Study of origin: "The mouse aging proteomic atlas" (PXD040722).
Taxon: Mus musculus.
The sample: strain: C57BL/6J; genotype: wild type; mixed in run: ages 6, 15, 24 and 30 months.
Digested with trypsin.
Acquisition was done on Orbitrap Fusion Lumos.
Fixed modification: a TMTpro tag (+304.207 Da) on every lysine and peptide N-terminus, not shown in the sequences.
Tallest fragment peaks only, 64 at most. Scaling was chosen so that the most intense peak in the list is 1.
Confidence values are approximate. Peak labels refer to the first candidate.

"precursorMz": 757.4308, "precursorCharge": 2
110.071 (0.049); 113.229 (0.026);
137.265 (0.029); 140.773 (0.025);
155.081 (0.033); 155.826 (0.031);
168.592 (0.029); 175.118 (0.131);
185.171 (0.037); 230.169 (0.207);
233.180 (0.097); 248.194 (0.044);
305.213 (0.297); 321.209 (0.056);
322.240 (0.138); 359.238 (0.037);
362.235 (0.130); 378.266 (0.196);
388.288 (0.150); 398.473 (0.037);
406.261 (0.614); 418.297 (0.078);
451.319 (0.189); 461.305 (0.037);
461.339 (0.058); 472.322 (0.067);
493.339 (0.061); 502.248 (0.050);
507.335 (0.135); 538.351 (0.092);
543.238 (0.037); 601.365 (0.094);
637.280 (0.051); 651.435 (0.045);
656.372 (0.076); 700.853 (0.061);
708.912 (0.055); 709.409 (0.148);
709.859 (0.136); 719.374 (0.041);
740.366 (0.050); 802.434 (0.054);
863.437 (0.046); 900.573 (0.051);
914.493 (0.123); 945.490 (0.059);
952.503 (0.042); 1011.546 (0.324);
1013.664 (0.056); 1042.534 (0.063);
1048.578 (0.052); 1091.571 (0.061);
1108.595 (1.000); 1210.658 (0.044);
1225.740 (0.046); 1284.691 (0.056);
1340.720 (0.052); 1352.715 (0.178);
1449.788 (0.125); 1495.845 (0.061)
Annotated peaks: 1108.60 y10 | 406.26 b1 | 1011.55 y9 | 305.21 whole tag | 378.27 a1 | 175.12 y1 | 914.49 y8 | 601.37 y5 | 472.32 y4 | 1042.53 b7 | 1091.57 y10-NH3 | 637.28 int. PPPSEE | 359.24 y3
Suggested sequence: TPPPSEELLAR
Certainty: 99%
PTMs: only the fixed ones | Calculated mass: 1512.8472 Da | Share of listed intensity explained: 47% | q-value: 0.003